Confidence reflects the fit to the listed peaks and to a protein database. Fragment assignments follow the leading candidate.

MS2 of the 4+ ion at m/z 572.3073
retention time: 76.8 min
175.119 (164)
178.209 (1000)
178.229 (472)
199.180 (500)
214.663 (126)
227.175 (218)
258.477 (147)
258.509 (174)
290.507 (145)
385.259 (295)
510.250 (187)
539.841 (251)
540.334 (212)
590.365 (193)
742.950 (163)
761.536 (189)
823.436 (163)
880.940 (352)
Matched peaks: 175.119: y(1) +R; 385.259: y(3) +PL; 823.436: y(13)++; 880.940: y(14)++ +D; 227.175: b(2) +LI; 199.180: a(2)
Candidates:
1) LIIWDSYTTNK[+114.0429]MHAIPLR, 90%
Intensity explained: 34%; Cleavages seen: 5 of 17; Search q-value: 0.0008; From protein: Guanine nucleotide-binding protein subunit beta-4 (GNB4, Q9HAV0); Protein positions: 79-96; Organism: Homo sapiens; Order not fixed by the main ion series: I3-W4, S6-I15, P16-L17

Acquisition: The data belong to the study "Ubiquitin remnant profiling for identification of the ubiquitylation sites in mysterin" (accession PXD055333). The sample was taken from Homo sapiens. Sample details: strain: HEK293T; material: cells; genotype: mysterin RZ finger mutant (H4509A) overexpression; extract: K-ε-GG ubiquitin remnant peptide enrichment. Protease used: trypsin. Instrument: Orbitrap Fusion Lumos (fragmentation by HCD).